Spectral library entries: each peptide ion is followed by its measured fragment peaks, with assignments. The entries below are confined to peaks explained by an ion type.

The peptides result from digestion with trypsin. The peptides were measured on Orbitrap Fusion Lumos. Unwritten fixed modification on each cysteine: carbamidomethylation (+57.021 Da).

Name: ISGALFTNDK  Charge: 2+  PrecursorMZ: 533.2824
mz[120.081] = 5 [F immonium]
mz[173.128] = 30 [a2]
mz[183.112] = 6 [b2-18]
mz[201.123] = 21 [b2]
mz[216.098] = 10 [internal TN]
mz[240.134] = 13 [b3-18]
mz[258.143] = 6 [b3]
mz[301.186] = 8 [a4]
mz[329.181] = 13 [b4]
mz[376.181] = 14 [y3]
mz[477.229] = 27 [y4]
mz[624.297] = 43 [y5]
mz[737.382] = 32 [y6]
mz[808.415] = 9 [y7]
mz[865.439] = 66 [y8]
mz[934.468] = 7 [y9-18]
mz[935.450] = 6 [y9-17]
mz[952.469] = 100 [y9]
Confidence in the match: confident, 99%

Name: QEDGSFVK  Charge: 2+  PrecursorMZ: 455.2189
mz[101.070] = 12 [a1]
mz[120.080] = 38 [F immonium]
mz[129.102] = 61 [y1-18]
mz[130.086] = 68 [y1-17]
mz[147.112] = 100 [y1]
mz[230.112] = 13 [a2]
mz[240.098] = 12 [b2-18]
mz[241.081] = 55 [b2-17]
mz[242.078] = 13 [internal DGS-18]
mz[246.181] = 50 [y2]
mz[260.087] = 13 [internal DGS]
mz[356.111] = 11 [b3-17]
mz[393.249] = 25 [y3]
mz[407.154] = 12 [internal DGSF]
mz[480.285] = 16 [y4]
mz[499.176] = 24 [b5-18]
mz[500.165] = 16 [b5-17]
mz[537.301] = 66 [y5]
mz[634.313] = 10 [y6-18]
mz[646.245] = 61 [b6-18]
mz[652.328] = 88 [y6]
mz[745.313] = 18 [b7-18]
mz[763.361] = 11 [y7-18]
mz[781.373] = 9 [y7]
Confidence in the match: confident, 99%

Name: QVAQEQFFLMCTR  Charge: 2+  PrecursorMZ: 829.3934
mz[101.071] = 11 [a1]
mz[175.119] = 15 [y1]
mz[200.104] = 24 [internal AQ]
mz[200.139] = 76 [a2]
mz[210.123] = 21 [b2-18]
mz[211.107] = 7 [b2-17]
mz[228.134] = 26 [b2]
mz[258.107] = 19 [internal QE]
mz[276.166] = 8 [y2]
mz[281.160] = 16 [b3-18]
mz[282.143] = 17 [b3-17]
mz[299.170] = 27 [b3]
mz[329.145] = 11 [internal AQE]
mz[409.218] = 10 [b4-18]
mz[410.203] = 10 [b4-17]
mz[419.171] = 12 [y3-17]
mz[436.196] = 33 [y3]
mz[539.246] = 11 [b5-17]
mz[567.237] = 47 [y4]
mz[680.321] = 52 [y5]
mz[814.369] = 10 [b7-17]
mz[827.389] = 77 [y6]
mz[974.455] = 90 [y7]
mz[1085.490] = 20 [y8-17]
mz[1102.515] = 80 [y8]
mz[1213.541] = 12 [y9-18]
mz[1231.556] = 74 [y9]
mz[1342.590] = 13 [y10-17]
mz[1359.613] = 43 [y10]
mz[1430.651] = 100 [y11]
Confidence in the match: confident, 99%

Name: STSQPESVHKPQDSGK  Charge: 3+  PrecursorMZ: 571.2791
mz[101.070] = 2 [Q immonium]
mz[110.071] = 2 [H immonium]
mz[129.101] = 5 [y1-18]
mz[161.092] = 15 [a2]
mz[171.076] = 8 [b2-18]
mz[189.087] = 14 [b2]
mz[199.107] = 3 [internal PE-28]
mz[204.134] = 2 [y2]
mz[216.098] = 11 [internal SQ]
mz[227.102] = 4 [internal PE]
mz[258.108] = 5 [b3-18]
mz[266.161] = 6 [internal HK]
mz[291.165] = 7 [y3]
mz[314.134] = 3 [internal PES]
mz[448.731] = 3 [y8(2+)]
mz[452.260] = 2 [internal SVHK]
mz[550.260] = 5 [internal PESVH]
mz[606.298] = 2 [y11(2+)]
mz[631.303] = 32 [y6]
mz[678.353] = 13 [internal PESVHK]
mz[759.399] = 11 [y7]
mz[896.454] = 8 [y8]
mz[1082.555] = 18 [y10]
mz[1193.585] = 4 [y11-18]
mz[1290.636] = 7 [y12-18]
mz[1308.652] = 100 [y12]
mz[1419.691] = 20 [y13-17]
mz[1523.739] = 19 [y14]
Confidence in the match: confident, 99%